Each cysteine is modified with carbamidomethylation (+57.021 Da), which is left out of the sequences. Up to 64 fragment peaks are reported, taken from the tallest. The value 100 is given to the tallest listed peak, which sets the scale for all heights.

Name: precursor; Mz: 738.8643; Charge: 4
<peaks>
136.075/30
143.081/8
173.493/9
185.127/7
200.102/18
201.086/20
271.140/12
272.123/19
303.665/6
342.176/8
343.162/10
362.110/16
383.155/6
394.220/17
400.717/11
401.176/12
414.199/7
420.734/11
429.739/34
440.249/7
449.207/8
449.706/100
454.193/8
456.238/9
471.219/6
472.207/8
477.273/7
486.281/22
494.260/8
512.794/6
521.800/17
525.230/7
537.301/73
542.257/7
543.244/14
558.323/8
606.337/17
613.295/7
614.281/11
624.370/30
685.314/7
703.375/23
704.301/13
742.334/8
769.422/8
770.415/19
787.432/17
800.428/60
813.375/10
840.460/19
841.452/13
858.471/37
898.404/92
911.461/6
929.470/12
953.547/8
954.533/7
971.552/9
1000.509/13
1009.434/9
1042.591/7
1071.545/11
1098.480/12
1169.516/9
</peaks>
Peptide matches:
  QATPLLYALAAEAEAAAQAAEPPS[+79.9663]PPASR[+10.0083] 0.99
Modified residues: phosphorylation on S24 and a heavy SILAC label on R29 | Monoisotopic mass: 2951.4305 Da | Error: -0.8 ppm | Share of listed intensity explained: 73% | Neutral mass: 2951.428 Da | Order not fixed by the main ion series: Q1-A2, T3-L6, A11-Q18, A20-E21, P26-S28
Assignments: y8^2 = 449.706 | y8 = 898.404 | y5 = 537.301 | y8-H3PO4 = 800.428 | b8 = 858.471 | b6 = 624.370 | immonium Y = 136.075 | y7-H3PO4 = 703.375 | internal AE = 201.086 | internal AAE = 272.123 | b8-H2O = 840.460 | b2 = 200.102 | b7 = 787.432 | internal PPS[+79.9663] = 362.110 | b8-NH3 = 841.452 | y6 = 704.301 | y10-H3PO4 = 1000.509 | y9-H3PO4 = 929.470 | y7^2 = 401.176 | y10 = 1098.480 | internal AAQ = 271.140 | y11-H3PO4 = 1071.545 | y8-H3PO4^2 = 400.717 | internal AAEA = 343.162 | b9 = 971.552 | y11 = 1169.516 | y9-H2O = 1009.434 | internal PLLYA = 558.323 | b7-H2O = 769.422 | internal AA = 143.081 | internal AAAQ = 342.176 | b5-NH3 = 494.260 | b9-H2O = 953.547 | y1 = 185.127 | b9-NH3 = 954.533 | b10 = 1042.591 | y4 = 440.249 | y6-H3PO4^2 = 303.665

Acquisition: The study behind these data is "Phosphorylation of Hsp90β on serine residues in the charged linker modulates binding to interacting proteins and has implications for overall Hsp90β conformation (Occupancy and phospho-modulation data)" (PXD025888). The origin of the sample is Homo sapiens. MS used: Orbitrap Fusion.